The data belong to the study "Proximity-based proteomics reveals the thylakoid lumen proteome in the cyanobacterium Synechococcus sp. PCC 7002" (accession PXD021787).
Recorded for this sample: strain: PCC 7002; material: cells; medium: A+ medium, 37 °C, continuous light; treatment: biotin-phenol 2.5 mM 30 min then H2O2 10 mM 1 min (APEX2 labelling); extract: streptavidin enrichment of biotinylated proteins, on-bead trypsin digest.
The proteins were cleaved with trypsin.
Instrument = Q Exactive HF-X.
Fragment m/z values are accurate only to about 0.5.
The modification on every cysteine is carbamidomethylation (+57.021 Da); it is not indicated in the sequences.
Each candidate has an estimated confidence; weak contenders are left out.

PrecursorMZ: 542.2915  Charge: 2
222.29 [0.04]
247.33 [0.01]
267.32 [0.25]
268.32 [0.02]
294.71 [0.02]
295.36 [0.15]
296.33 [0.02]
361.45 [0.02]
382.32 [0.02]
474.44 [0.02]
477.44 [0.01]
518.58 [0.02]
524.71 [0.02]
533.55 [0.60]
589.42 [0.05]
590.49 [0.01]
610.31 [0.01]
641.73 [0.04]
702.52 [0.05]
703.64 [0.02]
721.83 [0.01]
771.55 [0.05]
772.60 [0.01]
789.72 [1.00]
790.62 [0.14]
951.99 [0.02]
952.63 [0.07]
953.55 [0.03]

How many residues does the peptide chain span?
Its length is 9 residues.

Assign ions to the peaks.
474.44 = y4, 589.42 = y5, 702.52 = y6, 789.72 = y7, 952.63 = y8, 382.32 = b3, 610.31 = b5, 771.55 = y7-H2O, 267.32 = a2, 295.36 = b2 or y5++, 533.55 = prec-H2O++, 590.49 = y5 M+1, 703.64 = y6 M+1, 790.62 = y7 M+1, 953.55 = y8 M+1

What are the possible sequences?
MYSLDLTLK [99%]

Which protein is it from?
UPF0367 protein SYNPCC7002_A0153 (SYNPCC7002_A0153, B1XM20, Picosynechococcus sp.), residues 1 to 9.